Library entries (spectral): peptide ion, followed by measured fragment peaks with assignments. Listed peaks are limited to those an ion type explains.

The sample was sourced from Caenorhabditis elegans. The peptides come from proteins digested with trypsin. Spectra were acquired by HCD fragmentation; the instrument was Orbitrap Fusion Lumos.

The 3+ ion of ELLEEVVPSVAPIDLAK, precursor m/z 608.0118
• 129.103|14 "y1-H2O+"
• 147.113|10 "y1+"
• 185.093|13 "int PS"
• 197.129|9 "int VP"
• 201.125|9 "y2-NH3+"
• 215.139|27 "a2+"
• 229.120|11 "int EV"
• 243.135|29 "b2+"
• 266.151|12 "int VPS-H2O"
• 284.162|15 "int VPS"
• 326.172|19 "int PID"
• 328.704|18 "y6++"
• 338.211|16 "b3-H2O+"
• 342.201|9 "int IDL"
• 355.197|14 "int PSVA"
• 372.176|22 "int LEE"
• 446.263|19 "y4+"
• 505.802|24 "y10++"
• 596.300|14 "b5-H2O+"
• 614.306|12 "b5+"
• 656.403|100 "y6+"
• 685.375|15 "a6+"
• 713.380|37 "b6+"
• 727.436|58 "y7+"
• 826.507|26 "y8+"
• 913.532|33 "y9+"
• 1010.592|53 "y10+"
Assignment confidence: 99%

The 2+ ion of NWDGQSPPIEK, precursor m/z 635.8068
• 129.103|14 "y1-H2O+"
• 147.113|15 "y1+"
• 159.092|15 "imm(W)"
• 258.146|10 "y2-H2O+"
• 273.136|77 "a2+"
• 276.157|14 "y2+"
• 283.119|7 "b2-H2O+"
• 284.104|14 "b2-NH3+"
• 301.130|27 "b2+"
• 308.200|8 "int PPI"
• 416.158|11 "b3+"
• 437.240|9 "int PPIE"
• 486.293|19 "y4+"
• 565.334|8 "y5-H2O+"
• 583.348|100 "y5+"
• 670.380|48 "y6+"
• 855.461|47 "y8+"
• 953.455|13 "y9-NH3+"
• 970.487|86 "y9+"
Assignment confidence: 99%

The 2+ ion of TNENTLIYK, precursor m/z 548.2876
• 129.103|15 "y1-H2O+"
• 136.076|41 "imm(Y)"
• 147.114|34 "y1+"
• 199.072|18 "b2-NH3+"
• 216.099|59 "b2+"
• 310.178|100 "y2+"
• 329.183|15 "int NTL"
• 423.262|34 "y3+"
• 458.230|16 "int ENTL"
• 637.399|35 "y5+"
• 751.440|58 "y6+"
• 880.484|87 "y7+"
• 994.527|19 "y8+"
Assignment confidence: 99%

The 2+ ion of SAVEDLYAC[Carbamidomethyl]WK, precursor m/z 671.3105
• 129.102|22 "y1-H2O+"
• 130.086|17 "y1-NH3+"
• 131.082|27 "a2+"
• 133.043|11 "imm(C(cam))"
• 136.076|23 "imm(Y)"
• 147.113|34 "y1+"
• 159.077|49 "b2+"
• 159.091|18 "imm(W)"
• 171.113|11 "int AV"
• 201.125|35 "int VE-CO"
• 229.119|27 "int VE"
• 258.146|30 "b3+"
• 333.194|35 "y2+"
• 344.149|28 "int VED"
• 493.228|49 "y3+"
• 564.265|53 "y4+"
• 727.328|100 "y5+"
• 840.413|63 "y6+"
• 955.443|99 "y7+"
• 1066.458|22 "y8-H2O+"
• 1084.480|96 "y8+"
• 1183.550|41 "y9+"
Assignment confidence: 99%

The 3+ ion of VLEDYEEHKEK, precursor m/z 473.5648
• 129.102|46 "y1-H2O+"
• 130.086|19 "y1-NH3+"
• 136.076|51 "imm(Y)"
• 147.113|58 "y1+"
• 185.165|100 "a2+"
• 213.160|36 "b2+"
• 404.248|35 "y3+"
• 481.736|59 "y7++"
• 539.246|51 "y8++"
• 541.309|42 "y4+"
• 594.766|65 "y9-H2O++"
• 595.266|73 "y9-H2O++ M+1"
• 603.764|53 "y9++"
• 670.358|40 "y5+"
• 799.390|47 "y6+"
• 1060.445|27 "y8-NH3+"
• 1077.488|59 "y8+"
Assignment confidence: 99%